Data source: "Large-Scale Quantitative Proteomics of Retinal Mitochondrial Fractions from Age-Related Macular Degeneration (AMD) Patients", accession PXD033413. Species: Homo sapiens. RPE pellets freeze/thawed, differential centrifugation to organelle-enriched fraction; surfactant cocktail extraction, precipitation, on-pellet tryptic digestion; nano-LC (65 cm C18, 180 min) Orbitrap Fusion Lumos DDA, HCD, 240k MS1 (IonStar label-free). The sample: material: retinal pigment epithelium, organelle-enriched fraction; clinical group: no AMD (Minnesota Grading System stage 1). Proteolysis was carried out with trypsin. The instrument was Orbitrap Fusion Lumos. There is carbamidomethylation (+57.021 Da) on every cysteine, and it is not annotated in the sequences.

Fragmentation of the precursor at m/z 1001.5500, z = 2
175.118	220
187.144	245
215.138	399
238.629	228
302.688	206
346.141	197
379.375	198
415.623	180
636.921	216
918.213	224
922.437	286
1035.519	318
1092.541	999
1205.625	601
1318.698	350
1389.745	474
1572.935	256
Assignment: TITPTVALIGLSGFQAAGER (0.90)
Modified residues: none
Chemical formula: C89H148N24O28
Calculated monoisotopic mass: 2001.0895 Da
Explained intensity: 70%
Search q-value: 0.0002
Protein match: Solute carrier family 23 member 2 (SLC23A2, Q9UGH3)
Residues: 246-265
Taxon: Homo sapiens
Order not shown by the fragments: T1-I2, T3-V6, S12-E19
Fragment assignments: y11 = 1092.54, y12 = 1205.63, y14 = 1389.75, b2 = 215.14, y13 = 1318.70, y10 = 1035.52, y9 = 922.44, a2 = 187.14, y1 = 175.12